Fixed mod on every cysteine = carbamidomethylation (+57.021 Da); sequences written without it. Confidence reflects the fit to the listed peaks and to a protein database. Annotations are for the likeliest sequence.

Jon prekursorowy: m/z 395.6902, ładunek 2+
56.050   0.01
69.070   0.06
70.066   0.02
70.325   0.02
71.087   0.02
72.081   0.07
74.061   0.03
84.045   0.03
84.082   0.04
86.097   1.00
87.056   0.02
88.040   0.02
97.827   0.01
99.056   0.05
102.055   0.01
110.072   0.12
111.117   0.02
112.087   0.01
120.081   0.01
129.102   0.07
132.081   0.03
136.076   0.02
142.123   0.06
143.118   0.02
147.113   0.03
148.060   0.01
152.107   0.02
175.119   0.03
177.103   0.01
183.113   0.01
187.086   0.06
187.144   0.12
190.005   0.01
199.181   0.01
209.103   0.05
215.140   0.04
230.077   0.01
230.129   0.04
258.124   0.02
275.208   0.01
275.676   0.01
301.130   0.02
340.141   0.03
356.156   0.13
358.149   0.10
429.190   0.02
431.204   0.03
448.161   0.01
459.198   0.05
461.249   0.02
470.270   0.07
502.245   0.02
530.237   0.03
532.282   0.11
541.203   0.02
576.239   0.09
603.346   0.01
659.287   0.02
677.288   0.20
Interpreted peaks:
| m/z | ion |
|---|---|
| 74.061 | imm T |
| 84.045 | imm E-H2O |
| 86.097 | imm L/I |
| 102.055 | imm E |
| 110.072 | imm H |
| 136.076 | imm Y |
| 148.060 | y1+ |
| 187.144 | a2+ |
| 209.103 | int(HA) |
| 215.140 | b2+ |
| 301.130 | int(YH) |
| 356.156 | y3+ |
| 358.149 | int(GYH) |
| 429.190 | int(GYHA) |
| 459.198 | int(TGYH) |
| 576.239 | y5+ |
| 677.288 | y6+ |
Sequence: ITGYHAE, long shot; else LTGYHAE, long shot

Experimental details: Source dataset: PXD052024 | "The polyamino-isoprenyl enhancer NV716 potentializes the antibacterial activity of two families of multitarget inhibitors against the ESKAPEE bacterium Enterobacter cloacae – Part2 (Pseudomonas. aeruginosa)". Taxonomy: Pseudomonas aeruginosa BWHPSA046. Proteolytic enzyme: trypsin. Mass spectrometer used: Q Exactive Plus. Fragment peaks have been charge-reduced to 1+ wherever their charge could be determined.